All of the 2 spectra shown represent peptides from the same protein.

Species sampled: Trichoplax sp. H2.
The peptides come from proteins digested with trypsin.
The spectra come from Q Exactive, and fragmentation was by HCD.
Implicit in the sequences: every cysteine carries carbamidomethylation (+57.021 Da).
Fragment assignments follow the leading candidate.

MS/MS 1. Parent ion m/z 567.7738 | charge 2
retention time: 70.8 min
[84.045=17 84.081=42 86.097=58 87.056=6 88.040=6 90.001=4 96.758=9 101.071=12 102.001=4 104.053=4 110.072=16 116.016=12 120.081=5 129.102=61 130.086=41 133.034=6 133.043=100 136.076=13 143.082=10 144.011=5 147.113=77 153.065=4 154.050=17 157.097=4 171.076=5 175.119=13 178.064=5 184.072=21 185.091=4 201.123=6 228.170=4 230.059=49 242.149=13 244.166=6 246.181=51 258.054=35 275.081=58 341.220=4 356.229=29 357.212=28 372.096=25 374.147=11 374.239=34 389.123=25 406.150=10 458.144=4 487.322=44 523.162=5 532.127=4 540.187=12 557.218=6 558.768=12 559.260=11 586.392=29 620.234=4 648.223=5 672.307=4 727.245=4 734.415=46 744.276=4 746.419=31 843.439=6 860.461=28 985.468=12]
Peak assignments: 147.113 -> y1 | 246.181 -> y2 | 374.239 -> y3 | 487.322 -> y4 | 244.166 -> y4(2+) | 586.392 -> y5 | 746.419 -> y6 | 860.461 -> y7 | 275.081 -> b2 | 389.123 -> b3 | 648.223 -> b5 | 129.102 -> y1-18 | 130.086 -> y1-17 | 228.170 -> y2-18 | 356.229 -> y3-18 | 357.212 -> y3-17 | 843.439 -> y7-17 | 258.054 -> b2-17 | 372.096 -> b3-17 | 532.127 -> b4-17 | 744.276 -> b6-17 | 133.043 -> a1 | 558.768 -> prec-18(2+) | 559.260 -> prec-17(2+) | 242.149 -> int IQ | 341.220 -> int VIQ | 374.147 -> int NCV | 84.045 -> imm. Q-17 | 84.081 -> imm. K-17 | 86.097 -> imm. L/I | 87.056 -> imm. N | 101.071 -> imm. Q
Match: CNNCVIQVK
Certainty: 99%
Competing matches: nothing close

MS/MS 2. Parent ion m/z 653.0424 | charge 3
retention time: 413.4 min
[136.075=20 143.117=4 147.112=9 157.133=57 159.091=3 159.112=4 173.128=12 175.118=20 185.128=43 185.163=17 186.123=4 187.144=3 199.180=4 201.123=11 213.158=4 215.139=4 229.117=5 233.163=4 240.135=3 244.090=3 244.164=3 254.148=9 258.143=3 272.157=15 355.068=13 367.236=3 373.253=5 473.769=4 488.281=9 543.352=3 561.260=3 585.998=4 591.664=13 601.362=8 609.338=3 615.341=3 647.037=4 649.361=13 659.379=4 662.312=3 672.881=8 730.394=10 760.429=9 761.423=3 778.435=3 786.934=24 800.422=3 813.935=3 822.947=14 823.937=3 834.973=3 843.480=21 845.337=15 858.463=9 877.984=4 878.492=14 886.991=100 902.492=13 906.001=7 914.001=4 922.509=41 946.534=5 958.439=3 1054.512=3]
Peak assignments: 147.112 -> y1 | 659.379 -> y5 | 760.429 -> y6 | 946.534 -> y8 | 473.769 -> y8(2+) | 672.881 -> y11(2+) | 730.394 -> y12(2+) | 786.934 -> y13(2+) | 843.480 -> y14(2+) | 886.991 -> y15(2+) | 591.664 -> y15(3+) | 922.509 -> y16(2+) | 615.341 -> y16(3+) | 185.128 -> b2 | 272.157 -> b3 | 906.001 -> b16(2+) | 258.143 -> y2-18 | 834.973 -> y14-17(2+) | 877.984 -> y15-18(2+) | 914.001 -> y16-17(2+) | 254.148 -> b3-18 | 367.236 -> b4-18 | 157.133 -> a2 | 244.164 -> a3 | 647.037 -> prec-18(3+) | 173.128 -> int SL-28 | 201.123 -> int SL | 229.117 -> int LD
Match: LASLLDRLESVTNRLEK
Certainty: 99%
Competing matches: nothing close

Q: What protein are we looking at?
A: C-CAP/cofactor C-like domain-containing protein (TRIADDRAFT_63338, B3S128, Trichoplax adhaerens).

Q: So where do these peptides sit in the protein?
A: LASLLDRLESVTNRLEK (7-23), CNNCVIQVK (319-327).

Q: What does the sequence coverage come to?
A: A total of 26 of 441 residues (6%).